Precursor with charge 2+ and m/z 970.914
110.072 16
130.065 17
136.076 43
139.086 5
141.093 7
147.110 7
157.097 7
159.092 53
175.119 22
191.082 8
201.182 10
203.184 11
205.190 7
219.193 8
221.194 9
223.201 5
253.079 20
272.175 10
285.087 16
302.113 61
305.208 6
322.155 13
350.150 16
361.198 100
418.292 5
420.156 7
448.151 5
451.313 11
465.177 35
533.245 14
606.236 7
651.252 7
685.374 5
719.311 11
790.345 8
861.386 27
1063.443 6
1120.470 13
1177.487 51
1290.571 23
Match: WDYWLGGSDAAGEGDWR (confident, 99%)
Bond coverage: 12 of 16; Protein match: C-type lectin domain-containing protein (C7M84_018752, A0A423SGI0); Position in protein: 780-796; Species: Penaeus vannamei; Observed mass: 1939.813 Da; Stretches of unproven order: W1-D2, S8-D9, G12-E13, G14-D15
Peaks accounted for: 136.08 [imm Y], 159.09 [imm W], 175.12 [y1], 302.11 [b2], 322.16 [int. YW-28], 350.15 [int. YW], 361.20 [y2], 465.18 [b3], 533.25 [y4], 651.25 [b4], 719.31 [y6], 790.35 [y7], 861.39 [y8], 1063.44 [y10], 1120.47 [y11], 1177.49 [y12], 1290.57 [y13]

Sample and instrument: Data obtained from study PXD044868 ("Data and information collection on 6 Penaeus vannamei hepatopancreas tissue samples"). Species: Penaeus vannamei. The sample: material: hepatopancreas; treatment: white spot syndrome virus infection; time: 12 h post infection. The digest was prepared with trypsin. Note that the instrument was Q Exactive HF.